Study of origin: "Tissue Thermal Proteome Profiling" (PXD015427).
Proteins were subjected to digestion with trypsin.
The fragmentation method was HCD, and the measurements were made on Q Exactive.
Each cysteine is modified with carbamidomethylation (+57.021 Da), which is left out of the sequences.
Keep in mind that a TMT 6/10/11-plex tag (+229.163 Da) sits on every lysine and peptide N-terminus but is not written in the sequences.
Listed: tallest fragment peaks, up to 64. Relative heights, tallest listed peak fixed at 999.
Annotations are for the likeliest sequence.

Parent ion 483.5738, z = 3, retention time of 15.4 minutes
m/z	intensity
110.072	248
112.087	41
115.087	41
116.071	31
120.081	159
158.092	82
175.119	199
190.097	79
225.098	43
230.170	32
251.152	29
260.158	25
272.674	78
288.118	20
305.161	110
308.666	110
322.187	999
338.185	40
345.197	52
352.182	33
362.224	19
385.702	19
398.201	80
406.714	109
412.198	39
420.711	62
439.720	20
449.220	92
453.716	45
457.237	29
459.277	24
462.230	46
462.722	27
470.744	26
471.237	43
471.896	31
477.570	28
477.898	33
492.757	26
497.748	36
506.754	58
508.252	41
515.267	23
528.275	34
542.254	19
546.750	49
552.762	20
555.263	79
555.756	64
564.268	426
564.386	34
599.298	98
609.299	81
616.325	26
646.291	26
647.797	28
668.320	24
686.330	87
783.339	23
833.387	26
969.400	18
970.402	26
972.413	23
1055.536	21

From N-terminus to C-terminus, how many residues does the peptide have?
Peptide length = 10 residues.

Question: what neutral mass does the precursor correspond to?
It comes to 1447.700 Da, via (m/z − 1.00728) × 3.

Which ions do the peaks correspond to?
y2 322.19, b8²⁺ 564.27, imm. H 110.07, y1 175.12, imm. F 120.08, b3²⁺ 308.67, y2-NH3 305.16, b3-NH3 599.30, b4-NH3 686.33, y1-NH3 158.09, y5 609.30, b8-H2O²⁺ 555.26, b8-NH3²⁺ 555.76, b5²⁺ 420.71, b7²⁺ 506.75, b1 345.20, b6-H2O²⁺ 462.23, internal SH 225.10, b6²⁺ 471.24, imm. R-NH3 112.09, y4 508.25, b5-NH3²⁺ 412.20, b7-H2O²⁺ 497.75, p-NH3³⁺ 477.90, b4²⁺ 352.18, whole tag 230.17, b2²⁺ 251.15, p-H2O³⁺ 477.57, b6-NH3²⁺ 462.72, b3 616.33, y7 833.39, y9²⁺ 552.76, internal TAD 288.12

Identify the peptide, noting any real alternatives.
DRDSHTADFR
Match probability: 99%

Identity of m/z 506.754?
The m/z 506.754 peak is b7²⁺, meaning the first 7 residues (DRDSHTA), charge 2+.